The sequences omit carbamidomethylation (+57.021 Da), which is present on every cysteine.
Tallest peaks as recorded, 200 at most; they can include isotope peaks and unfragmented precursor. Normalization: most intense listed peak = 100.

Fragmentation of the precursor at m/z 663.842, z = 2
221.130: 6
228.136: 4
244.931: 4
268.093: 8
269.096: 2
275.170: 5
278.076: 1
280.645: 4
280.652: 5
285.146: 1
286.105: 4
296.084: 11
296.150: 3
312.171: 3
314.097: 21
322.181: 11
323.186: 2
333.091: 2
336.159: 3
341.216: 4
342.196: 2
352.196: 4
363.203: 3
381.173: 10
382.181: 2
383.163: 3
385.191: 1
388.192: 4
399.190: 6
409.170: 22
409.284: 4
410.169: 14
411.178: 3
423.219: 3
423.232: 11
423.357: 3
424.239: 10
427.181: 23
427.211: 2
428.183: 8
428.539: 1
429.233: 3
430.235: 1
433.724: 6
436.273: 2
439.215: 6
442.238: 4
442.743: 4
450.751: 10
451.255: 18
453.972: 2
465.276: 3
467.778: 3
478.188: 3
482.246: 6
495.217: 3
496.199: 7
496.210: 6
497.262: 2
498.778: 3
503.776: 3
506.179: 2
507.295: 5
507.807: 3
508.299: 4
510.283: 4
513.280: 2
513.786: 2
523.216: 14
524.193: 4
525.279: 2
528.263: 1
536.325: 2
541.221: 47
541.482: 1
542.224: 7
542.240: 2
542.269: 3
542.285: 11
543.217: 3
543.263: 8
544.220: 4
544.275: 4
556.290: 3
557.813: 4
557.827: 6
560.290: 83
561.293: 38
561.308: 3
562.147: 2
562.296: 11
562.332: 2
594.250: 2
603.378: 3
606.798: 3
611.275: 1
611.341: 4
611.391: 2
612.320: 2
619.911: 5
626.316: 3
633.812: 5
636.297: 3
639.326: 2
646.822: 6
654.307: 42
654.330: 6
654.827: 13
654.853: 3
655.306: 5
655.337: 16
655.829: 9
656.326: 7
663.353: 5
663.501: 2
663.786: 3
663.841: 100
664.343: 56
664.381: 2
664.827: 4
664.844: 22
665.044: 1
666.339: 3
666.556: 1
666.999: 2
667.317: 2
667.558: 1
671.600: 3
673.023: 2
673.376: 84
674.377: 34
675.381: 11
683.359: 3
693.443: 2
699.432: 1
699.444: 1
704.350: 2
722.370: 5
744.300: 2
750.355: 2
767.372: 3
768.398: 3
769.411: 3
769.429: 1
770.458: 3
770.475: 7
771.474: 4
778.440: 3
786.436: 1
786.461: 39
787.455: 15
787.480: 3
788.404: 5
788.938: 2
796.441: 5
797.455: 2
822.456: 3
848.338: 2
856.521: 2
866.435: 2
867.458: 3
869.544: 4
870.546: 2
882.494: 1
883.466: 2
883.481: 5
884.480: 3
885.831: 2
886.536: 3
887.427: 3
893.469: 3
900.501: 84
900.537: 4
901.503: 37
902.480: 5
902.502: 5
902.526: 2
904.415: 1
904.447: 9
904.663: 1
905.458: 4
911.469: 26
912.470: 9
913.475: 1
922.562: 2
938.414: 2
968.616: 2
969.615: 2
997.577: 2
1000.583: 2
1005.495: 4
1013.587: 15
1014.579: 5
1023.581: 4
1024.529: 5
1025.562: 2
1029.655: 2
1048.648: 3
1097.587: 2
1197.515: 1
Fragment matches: 322.181 is y2+, 423.232 is y3+, 560.290 is y4+, 673.376 is y5+, 786.461 is y6+, 900.501 is y7+, 450.751 is y7++, 1013.587 is y8+, 507.295 is y8++, 557.827 is y9++, 314.097 is b3+, 427.181 is b4+, 541.221 is b5+, 654.307 is b6+, 904.447 is b8+, 1005.495 is b9+, 542.285 is y4-H2O+, 543.263 is y4-NH3+, 769.429 is y6-NH3+, 882.494 is y7-H2O+, 883.481 is y7-NH3+, 442.238 is y7-NH3++, 498.778 is y8-NH3++, 296.084 is b3-H2O+, 409.170 is b4-H2O+, 523.216 is b5-H2O+, 524.193 is b5-NH3+, 636.297 is b6-H2O+, 750.355 is b7-NH3+, 887.427 is b8-NH3+, 286.105 is a3+, 626.316 is a6+, 654.827 is parent-H2O++, 655.337 is parent-NH3++, 663.841 is parent++, 228.136 is int IN, 341.216 is int INL, 352.196 is int IHT, 465.276 is int LIHT, 323.186 is y2+ iso1, 428.183 is b4+ iso1, 442.743 is y7-NH3++ iso1, 542.224 is b5+ iso1, 561.293 is y4+ iso1, 562.296 is y4+ iso2, 664.343 is parent++ iso1, 664.844 is parent++ iso2, 674.377 is y5+ iso1, 675.381 is y5+ iso2, 884.480 is y7-NH3+ iso1, 901.503 is y7+ iso1, 902.502 is y7+ iso2, 905.458 is b8+ iso1
Best candidate: DN(-nh3)TINLIHTFR (prob. 75%); anything else (prob. 25%)
Observed mass: 1325.669 Da

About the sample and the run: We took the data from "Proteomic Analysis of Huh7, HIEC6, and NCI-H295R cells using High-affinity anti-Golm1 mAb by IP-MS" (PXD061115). Species: Homo sapiens. Experimental condition: strain: NCI-H295R; treatment: control IgG pull-down; extract: immunoprecipitation. The peptides come from proteins digested with trypsin. The instrument in this experiment was Bruker Daltonics timsTOF series.